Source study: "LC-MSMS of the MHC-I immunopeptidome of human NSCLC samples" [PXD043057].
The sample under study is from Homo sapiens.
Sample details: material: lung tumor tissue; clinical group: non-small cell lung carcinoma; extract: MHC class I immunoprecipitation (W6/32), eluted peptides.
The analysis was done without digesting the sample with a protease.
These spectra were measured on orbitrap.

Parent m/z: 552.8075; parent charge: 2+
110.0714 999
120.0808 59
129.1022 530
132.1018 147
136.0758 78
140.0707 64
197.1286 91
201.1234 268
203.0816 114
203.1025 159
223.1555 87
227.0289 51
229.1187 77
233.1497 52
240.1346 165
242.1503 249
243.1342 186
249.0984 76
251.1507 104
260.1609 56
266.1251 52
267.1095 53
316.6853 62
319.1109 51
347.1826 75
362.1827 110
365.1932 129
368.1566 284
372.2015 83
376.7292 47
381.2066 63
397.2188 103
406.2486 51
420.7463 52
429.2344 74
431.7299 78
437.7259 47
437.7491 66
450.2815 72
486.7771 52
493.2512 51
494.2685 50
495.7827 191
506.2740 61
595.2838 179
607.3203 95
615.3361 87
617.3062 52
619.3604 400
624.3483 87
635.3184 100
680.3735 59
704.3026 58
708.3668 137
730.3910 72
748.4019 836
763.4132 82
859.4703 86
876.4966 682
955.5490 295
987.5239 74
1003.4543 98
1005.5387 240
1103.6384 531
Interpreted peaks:
m/z 132.10: y1+ +L
m/z 233.15: y2+ +T
m/z 619.36: y5+ +MRV
m/z 748.40: y6+ +E
m/z 876.50: y7+ +K
m/z 1005.54: y8+ +E
m/z 229.12: b2+ +VE
m/z 730.39: y6-H2O+
m/z 859.47: y7-NH3+
m/z 987.52: y8-H2O+
m/z 494.27: y8-H2O++
m/z 201.12: a2+
Plausible peptides:
1. VEKEMRVTL | almost certain
Mods: none
Elemental formula: C47H85N13O15S
Calculated mass: 1103.6009 Da
Mass error: -0.4 ppm
Matched intensity: 30%
Bond coverage: 6 of 8
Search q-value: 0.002
Source protein: Cytoplasmic dynein 1 heavy chain 1 (DYNC1H1, Q14204)
Observed mass: 1103.600 Da
Order taken from the database: M5-V7